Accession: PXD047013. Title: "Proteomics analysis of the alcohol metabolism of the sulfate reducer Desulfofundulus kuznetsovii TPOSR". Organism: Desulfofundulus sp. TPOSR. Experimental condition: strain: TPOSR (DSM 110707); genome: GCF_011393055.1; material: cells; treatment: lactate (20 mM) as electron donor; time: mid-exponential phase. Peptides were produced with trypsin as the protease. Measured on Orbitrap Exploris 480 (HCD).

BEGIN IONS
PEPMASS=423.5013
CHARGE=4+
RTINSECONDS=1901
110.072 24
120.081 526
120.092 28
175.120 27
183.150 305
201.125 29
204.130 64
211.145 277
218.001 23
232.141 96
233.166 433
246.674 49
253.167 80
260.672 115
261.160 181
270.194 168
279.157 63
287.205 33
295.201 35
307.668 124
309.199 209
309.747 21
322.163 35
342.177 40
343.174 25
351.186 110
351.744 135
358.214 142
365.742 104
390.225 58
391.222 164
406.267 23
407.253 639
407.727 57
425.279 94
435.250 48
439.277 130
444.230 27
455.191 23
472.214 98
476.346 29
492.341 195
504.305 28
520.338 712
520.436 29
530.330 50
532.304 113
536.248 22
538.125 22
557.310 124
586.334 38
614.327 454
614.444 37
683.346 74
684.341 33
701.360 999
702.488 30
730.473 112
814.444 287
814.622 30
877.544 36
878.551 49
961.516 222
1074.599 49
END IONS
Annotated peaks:
immonium H	110.072
immonium F	120.081
y1	175.120
internal LP-CO	183.150
internal LS	201.125
b3++	204.130
internal LP	211.145
y2	232.141
internal LF-CO	233.166
b2-NH3	253.167
b4++	260.672
internal LF	261.160
b2	270.194
y5++	279.157
y6++	307.668
b5++	309.199
y7-H2O++	342.177
y3-H2O	343.174
y7++	351.186
internal PLF	358.214
b6++	365.742
b3-NH3	390.225
b3	407.253
y8++	407.727
b7++	439.277
a4	492.341
internal RHLP	504.305
b4	520.338
b9-H2O++	530.330
y5	557.310
y11++	586.334
y6	614.327
y7-H2O	683.346
y7-NH3	684.341
y7	701.360
b6	730.473
y8	814.444
b7	877.544
y9	961.516
y10	1074.599
Leading candidate: IRHLPLFLSGLT[-18.0106]EGR [0.55]; alternatively IRHLPLFLSGLTE[-18.0106]GR [0.35]
The peaks do not settle the modification site.
Protein: Iron-sulfur cluster-binding protein (SAMN02745219_00336, A0A1M6B7J8)